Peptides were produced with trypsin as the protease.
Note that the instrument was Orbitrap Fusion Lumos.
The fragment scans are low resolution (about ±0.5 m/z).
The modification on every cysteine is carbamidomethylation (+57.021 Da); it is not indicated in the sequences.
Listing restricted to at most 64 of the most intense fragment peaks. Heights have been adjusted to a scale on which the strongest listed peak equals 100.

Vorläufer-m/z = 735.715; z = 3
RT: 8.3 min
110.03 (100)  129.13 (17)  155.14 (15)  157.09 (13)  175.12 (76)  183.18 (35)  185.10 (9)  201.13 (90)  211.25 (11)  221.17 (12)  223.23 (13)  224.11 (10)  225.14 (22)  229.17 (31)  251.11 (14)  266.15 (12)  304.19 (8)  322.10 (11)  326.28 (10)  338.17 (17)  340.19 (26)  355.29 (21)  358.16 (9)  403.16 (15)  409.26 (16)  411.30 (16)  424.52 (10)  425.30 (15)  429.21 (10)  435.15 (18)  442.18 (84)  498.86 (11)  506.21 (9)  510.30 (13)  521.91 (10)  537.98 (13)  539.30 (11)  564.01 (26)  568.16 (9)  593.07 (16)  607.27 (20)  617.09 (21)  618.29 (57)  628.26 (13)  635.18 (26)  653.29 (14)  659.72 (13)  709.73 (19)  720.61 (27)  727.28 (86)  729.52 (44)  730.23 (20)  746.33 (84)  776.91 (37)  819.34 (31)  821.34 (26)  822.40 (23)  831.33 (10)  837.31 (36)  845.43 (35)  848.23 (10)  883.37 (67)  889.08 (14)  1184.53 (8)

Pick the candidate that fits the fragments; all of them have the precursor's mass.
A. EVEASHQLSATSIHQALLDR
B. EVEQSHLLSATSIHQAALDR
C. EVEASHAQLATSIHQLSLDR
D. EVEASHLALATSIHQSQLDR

The answer is D.

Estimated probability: 99%
Identified fragments: imm(H) = 110.03, y(1)-H2O = 157.09, y(1) = 175.12, a(2) = 201.13, b(2) = 229.17, y(4)²⁺ = 266.15, b(3)-H2O = 340.19, b(3) = 358.16, y(3) = 403.16, b(4) = 429.21, y(7)²⁺ = 442.18, y(8)²⁺ = 498.86, y(10)²⁺ or y(16)³⁺ = 593.07, y(5) = 618.29, y(11)²⁺ = 628.26, b(6)-H2O = 635.18, b(6) = 653.29, y(13)²⁺ = 720.61, y(6) = 746.33, y(14)²⁺ = 776.91, b(8)-H2O = 819.34, b(8) = 837.31, y(15)²⁺ = 845.43, y(7) = 883.37, y(16)²⁺ = 889.08, y(10) = 1184.53